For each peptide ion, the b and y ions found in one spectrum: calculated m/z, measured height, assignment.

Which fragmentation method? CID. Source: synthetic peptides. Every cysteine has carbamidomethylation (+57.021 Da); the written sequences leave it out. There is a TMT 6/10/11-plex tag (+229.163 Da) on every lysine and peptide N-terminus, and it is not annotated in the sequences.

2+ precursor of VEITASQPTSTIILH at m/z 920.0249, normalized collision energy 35
269.161: 0.040 y2
329.239: 0.060 b1
382.245: 0.060 y3
458.281: 0.090 b2
495.329: 0.030 y4
548.803: 0.020 y10^2
571.365: 0.110 b3
596.377: 0.020 y5
672.413: 0.120 b4
683.409: 0.020 y6
743.450: 0.210 b5
755.909: 0.030 y14^2
784.456: 0.020 y7
830.482: 0.220 b6
881.509: 0.160 y8
958.541: 1.000 b7
1009.568: 0.010 y9
1096.600: 0.040 y10
1156.641: 0.070 b9
1167.637: 0.030 y11
1243.673: 0.040 b10
1268.684: 0.050 y12
1344.721: 0.050 b11
1381.769: 0.030 y13
1457.805: 0.110 b12
1510.811: 0.040 y14
1570.889: 0.230 b13
1683.973: 0.330 b14

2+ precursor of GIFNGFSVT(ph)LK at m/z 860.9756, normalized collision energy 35
287.192: 0.041 b1
376.276: 0.907 y1
400.276: 0.155 b2
428.741: 0.031 y5^2
489.360: 1.000 y2
502.275: 0.021 y6^2
530.786: 0.010 y7^2
547.344: 0.216 b3
587.807: 0.041 y8^2
661.387: 0.258 b4
670.374: 0.093 y3
717.883: 0.082 y10^2
718.409: 0.196 b5
769.442: 0.124 y4
865.477: 0.124 b6
952.509: 0.103 b7
1003.543: 0.093 y6
1051.577: 0.206 b8
1060.564: 0.649 y7
1174.607: 0.052 y8
1232.591: 0.010 b9
1321.675: 0.031 y9
1345.675: 0.144 b10
1434.760: 0.010 y10

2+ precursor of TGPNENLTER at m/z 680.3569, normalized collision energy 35
304.162: 0.030 y2
316.672: 0.010 y5^2
331.218: 0.323 b1
388.239: 0.303 b2
405.209: 0.111 y3
438.215: 0.010 y7^2
485.292: 0.010 b3
486.741: 0.020 y8^2
515.252: 0.010 y9^2
518.293: 0.091 y4
599.335: 0.252 b4
632.336: 0.798 y5
728.378: 0.707 b5
761.379: 0.111 y6
842.421: 0.485 b6
875.422: 0.040 y7
955.505: 0.505 b7
972.474: 0.455 y8
1029.496: 1.000 y9
1056.552: 0.263 b8
1185.595: 0.565 b9

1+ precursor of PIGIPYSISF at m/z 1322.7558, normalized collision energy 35
440.307: 0.130 b2
453.234: 0.010 y4
497.328: 0.490 b3
610.413: 1.000 b4
707.465: 0.020 b5
713.350: 0.120 y6
826.435: 0.020 y7
870.529: 0.190 b6
883.456: 0.010 y8
957.561: 0.340 b7
1070.645: 0.440 b8
1157.677: 0.910 b9